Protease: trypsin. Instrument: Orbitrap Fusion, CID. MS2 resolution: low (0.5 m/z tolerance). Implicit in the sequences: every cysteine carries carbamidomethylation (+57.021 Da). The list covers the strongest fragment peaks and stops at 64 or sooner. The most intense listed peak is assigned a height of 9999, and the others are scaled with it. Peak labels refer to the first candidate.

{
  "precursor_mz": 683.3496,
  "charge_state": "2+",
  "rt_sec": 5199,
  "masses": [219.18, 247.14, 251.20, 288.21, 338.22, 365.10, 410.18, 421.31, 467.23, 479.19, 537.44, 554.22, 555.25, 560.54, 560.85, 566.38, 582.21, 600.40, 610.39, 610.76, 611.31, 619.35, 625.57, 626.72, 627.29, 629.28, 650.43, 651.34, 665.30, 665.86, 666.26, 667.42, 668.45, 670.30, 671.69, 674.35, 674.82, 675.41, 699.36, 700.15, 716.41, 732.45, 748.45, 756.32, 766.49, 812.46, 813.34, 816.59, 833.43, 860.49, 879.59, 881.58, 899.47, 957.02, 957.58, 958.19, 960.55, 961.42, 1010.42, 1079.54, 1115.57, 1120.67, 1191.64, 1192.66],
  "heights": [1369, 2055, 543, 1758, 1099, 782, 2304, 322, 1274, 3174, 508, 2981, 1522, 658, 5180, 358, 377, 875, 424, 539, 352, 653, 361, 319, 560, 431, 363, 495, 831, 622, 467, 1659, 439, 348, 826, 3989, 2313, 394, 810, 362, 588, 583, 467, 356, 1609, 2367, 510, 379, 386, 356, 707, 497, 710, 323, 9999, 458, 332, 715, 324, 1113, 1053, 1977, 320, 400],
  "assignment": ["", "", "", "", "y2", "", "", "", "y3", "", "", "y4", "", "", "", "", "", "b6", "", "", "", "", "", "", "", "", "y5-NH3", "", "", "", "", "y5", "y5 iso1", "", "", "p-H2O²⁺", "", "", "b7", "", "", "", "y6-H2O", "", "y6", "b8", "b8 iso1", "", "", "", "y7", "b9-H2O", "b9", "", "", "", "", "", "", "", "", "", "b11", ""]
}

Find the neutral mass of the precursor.
1364.685 Da, where the mass equals 2 times (m/z − 1.00728).

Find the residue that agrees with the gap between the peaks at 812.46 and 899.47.
Between the peaks lies a gap of 87.01, matching serine (S), for which the residue mass is 87.03.

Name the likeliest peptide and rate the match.
DAATQLVLSEYR - firm

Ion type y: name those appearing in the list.
y2, y3, y4, y5, y6 and y7.

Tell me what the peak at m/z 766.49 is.
For m/z 766.49, the assignment is y6: the last 6 residues (VLSEYR), charge 1+.

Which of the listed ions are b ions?
b6, b7, b8, b9 and b11.